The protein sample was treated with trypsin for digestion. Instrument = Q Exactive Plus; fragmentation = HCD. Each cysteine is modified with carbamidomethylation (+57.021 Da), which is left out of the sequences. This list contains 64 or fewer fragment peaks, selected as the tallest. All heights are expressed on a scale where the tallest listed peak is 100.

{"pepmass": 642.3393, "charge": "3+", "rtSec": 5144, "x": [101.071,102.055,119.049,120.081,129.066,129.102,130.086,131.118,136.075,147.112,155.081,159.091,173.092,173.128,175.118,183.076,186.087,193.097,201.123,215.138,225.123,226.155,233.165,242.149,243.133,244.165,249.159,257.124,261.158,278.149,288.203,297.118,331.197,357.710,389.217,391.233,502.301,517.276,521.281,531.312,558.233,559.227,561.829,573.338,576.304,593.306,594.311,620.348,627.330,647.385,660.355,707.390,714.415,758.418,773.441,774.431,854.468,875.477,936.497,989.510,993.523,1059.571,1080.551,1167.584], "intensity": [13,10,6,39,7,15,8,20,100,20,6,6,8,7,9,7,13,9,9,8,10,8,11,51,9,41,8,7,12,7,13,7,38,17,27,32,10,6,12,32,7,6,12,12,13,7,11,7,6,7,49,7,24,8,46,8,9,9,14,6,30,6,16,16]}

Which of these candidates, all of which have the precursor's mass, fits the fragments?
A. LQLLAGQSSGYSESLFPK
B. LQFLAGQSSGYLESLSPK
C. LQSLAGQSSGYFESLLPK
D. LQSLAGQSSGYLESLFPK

B, which is LQFLAGQSSGYLESLSPK.

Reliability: 99%
Annotation: 136.075 [imm(Y)]; 242.149 [b2]; 660.355 [y6]; 773.441 [y7]; 244.165 [y2]; 120.081 [imm(F)]; 331.197 [y3]; 531.312 [y5]; 993.523 [y9]; 389.217 [b3]; 147.112 [y1]; 1167.584 [y11]; 1080.551 [y10]; 129.102 [y1-H2O]; 936.497 [y8]; 101.071 [imm(Q)]; 186.087 [int(GQ)]; 261.158 [int(FL)]; 573.338 [b5]; 233.165 [int(FL-CO)]; 502.301 [b4]; 102.055 [imm(E)]; 225.123 [b2-NH3]; 201.123 [int(SL)]; 243.133 [int(LE)]; 758.418 [b7]; 130.086 [y1-NH3]; 215.138 [int(LE-CO)]; 226.155 [y2-H2O]; 257.124 [int(AGQ)]; 129.066 [int(AG)]; 173.128 [int(SL-CO)]; 989.510 [b10]